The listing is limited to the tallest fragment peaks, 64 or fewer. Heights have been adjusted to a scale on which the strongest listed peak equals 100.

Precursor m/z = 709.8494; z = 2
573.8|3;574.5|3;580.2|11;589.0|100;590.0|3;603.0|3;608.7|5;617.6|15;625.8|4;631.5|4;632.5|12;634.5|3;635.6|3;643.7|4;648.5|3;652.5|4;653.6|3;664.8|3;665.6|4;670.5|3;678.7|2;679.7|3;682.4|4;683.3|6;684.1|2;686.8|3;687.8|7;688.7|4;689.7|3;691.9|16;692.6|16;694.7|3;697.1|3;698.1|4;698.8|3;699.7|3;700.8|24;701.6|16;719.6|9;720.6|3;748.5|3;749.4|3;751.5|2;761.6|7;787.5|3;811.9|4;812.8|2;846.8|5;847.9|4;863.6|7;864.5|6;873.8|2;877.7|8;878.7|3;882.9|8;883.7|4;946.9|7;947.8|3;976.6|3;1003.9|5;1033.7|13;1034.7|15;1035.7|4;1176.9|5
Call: ELPSDGTSPNFVR
Chance of being right: 85%
Mods: none; Chemical formula: C61H95N17O22; Monoisotopic mass: 1417.6838 Da; Error: +0.3 ppm; Bonds covered: 4 of 12; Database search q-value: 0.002; Organism: Selaginella moellendorffii; Residues the ladder does not order: E1-L2, P3-D5, G6-T7, P9-R13
Peak identities: y5 632.5 | y6 719.6 | y8 877.7 | y11 2+ 589.0 | b8 787.5 | y11-H2O 2+ 580.2 | p-H2O 2+ 700.8 | y6 iso1 720.6 | y8 iso1 878.7

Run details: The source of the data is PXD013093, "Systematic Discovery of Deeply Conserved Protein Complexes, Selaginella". The sample originates from Selaginella moellendorffii. Sample details: run type: fraction series; material: green tissue; extract: native protein extract, size exclusion chromatography; fraction: SEC fraction 20. enzyme=trypsin. The data come from Orbitrap Fusion Lumos. MS2 resolution: low (0.5 m/z tolerance).